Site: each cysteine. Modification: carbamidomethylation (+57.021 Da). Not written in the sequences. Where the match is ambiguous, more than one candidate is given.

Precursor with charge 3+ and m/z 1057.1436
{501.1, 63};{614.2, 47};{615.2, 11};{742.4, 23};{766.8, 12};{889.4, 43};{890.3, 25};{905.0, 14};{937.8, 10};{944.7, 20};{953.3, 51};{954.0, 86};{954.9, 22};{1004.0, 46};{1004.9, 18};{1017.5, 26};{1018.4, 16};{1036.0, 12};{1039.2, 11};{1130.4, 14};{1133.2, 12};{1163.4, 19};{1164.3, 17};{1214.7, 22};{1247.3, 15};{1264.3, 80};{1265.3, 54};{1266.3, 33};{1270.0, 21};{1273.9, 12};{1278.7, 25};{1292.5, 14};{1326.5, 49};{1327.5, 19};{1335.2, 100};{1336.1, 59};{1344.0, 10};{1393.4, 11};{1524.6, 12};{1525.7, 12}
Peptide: IQELCTCEETPYNTGDQIQFQLPNDR [90%]
Calculated monoisotopic mass: 3168.4128 Da
Intensity explained: 65%
Bond coverage: 13 of 25
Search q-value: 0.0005
Precursor neutral mass: 3168.409 Da
Identified fragments:
  1335.2 b22(2+)
  1264.3 b10
  501.1 y4
  1265.3 b10 M+1
  953.3 y16(2+)
  614.2 y5
  1004.0 y17(2+)
  889.4 y7
  1017.5 y8
  1278.7 b21(2+)
  890.3 y7 M+1
  742.4 y6
  1214.7 b20(2+)
  1163.4 b9
  1164.3 b9 M+1
  1018.4 y8 M+1
  1130.4 y9
  905.0 y15(2+)
  766.8 y13(2+)
  1525.7 b12 M+1
  1524.6 b12
  1133.2 y19(2+)
  615.2 y5 M+1
  1344.0 y22(2+)

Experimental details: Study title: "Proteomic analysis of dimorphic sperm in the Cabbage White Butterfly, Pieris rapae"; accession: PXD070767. Organism: Pieris rapae rapae. Experimental condition: health: wild-caught adult male. Digestion of the proteins employed trypsin. Recorded with CID fragmentation (instrument: Orbitrap Fusion Lumos). Fragment tolerance: 0.5 m/z.